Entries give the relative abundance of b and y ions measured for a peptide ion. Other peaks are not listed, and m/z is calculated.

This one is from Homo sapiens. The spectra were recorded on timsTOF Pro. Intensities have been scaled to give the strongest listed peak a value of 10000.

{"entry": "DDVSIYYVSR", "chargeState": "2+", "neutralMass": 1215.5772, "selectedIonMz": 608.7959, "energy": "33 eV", "mz_values": [330.13, 361.22, 417.16, 524.28, 530.25, 687.35, 800.43, 887.46, 986.53], "intensity_values": [5039, 6748, 4553, 3252, 5366, 8779, 6177, 10000, 4229], "ion": ["b3", "y3", "b4", "y4", "b5", "y5", "y6", "y7", "y8"]}

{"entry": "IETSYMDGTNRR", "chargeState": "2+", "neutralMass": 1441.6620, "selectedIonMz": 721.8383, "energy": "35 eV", "mz_values": [594.28, 603.33, 718.36, 725.32, 840.34, 1012.46, 1099.49, 1268.56], "intensity_values": [4275, 2976, 3511, 10000, 8018, 4351, 3435, 4504], "ion": ["b5", "y5", "y6", "b6", "b7", "y8", "y9", "b11"]}

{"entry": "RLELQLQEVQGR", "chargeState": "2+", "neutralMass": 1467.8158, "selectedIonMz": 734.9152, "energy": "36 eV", "mz_values": [270.19, 360.20, 399.24, 459.27, 512.32, 588.31, 640.38, 716.37, 753.46, 829.45, 881.52, 957.51, 1010.56, 1070.60, 1109.63, 1199.64, 1294.71], "intensity_values": [10000, 6396, 3606, 9932, 6528, 5645, 7280, 9863, 5850, 2856, 6260, 3469, 5034, 5713, 5103, 7075, 4219], "ion": ["b2", "y3", "b3", "y4", "b4", "y5", "b5", "y6", "b6", "y7", "b7", "y8", "b8", "y9", "b9", "y10", "b11"]}

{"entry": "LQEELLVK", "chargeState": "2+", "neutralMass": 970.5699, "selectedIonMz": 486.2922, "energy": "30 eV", "mz_values": [246.18, 359.27, 472.35, 601.39, 613.32, 726.40, 730.43, 858.49], "intensity_values": [6855, 7715, 3999, 6855, 4929, 6572, 7573, 10000], "ion": ["y2", "y3", "y4", "y5", "b5", "b6", "y6", "y7"]}

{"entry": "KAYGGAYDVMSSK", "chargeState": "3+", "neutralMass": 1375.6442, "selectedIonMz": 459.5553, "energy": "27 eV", "mz_values": [321.18, 452.22, 477.25, 548.28, 551.29, 666.31, 711.35, 826.37, 829.38], "intensity_values": [8545, 8740, 9707, 10000, 7085, 6504, 9126, 6699, 8350], "ion": ["y3", "y4", "b5", "b6", "y5", "y6", "b7", "b8", "y7"]}

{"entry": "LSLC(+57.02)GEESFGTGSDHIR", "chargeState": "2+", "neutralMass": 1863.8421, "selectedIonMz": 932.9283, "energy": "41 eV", "mz_values": [314.21, 425.26, 474.24, 540.29, 627.32, 660.30, 684.34, 785.39, 789.34, 842.41, 876.38, 989.48, 1023.45, 1076.51, 1080.47, 1205.55, 1334.60, 1391.62], "intensity_values": [6094, 5522, 7236, 5713, 4951, 3713, 7524, 3047, 10000, 7236, 9521, 5903, 8477, 5332, 8286, 4189, 5239, 5522], "ion": ["b3", "y3", "b4", "y4", "y5", "b6", "y6", "y7", "b7", "y8", "b8", "y9", "b9", "y10", "b10", "y11", "y12", "y13"]}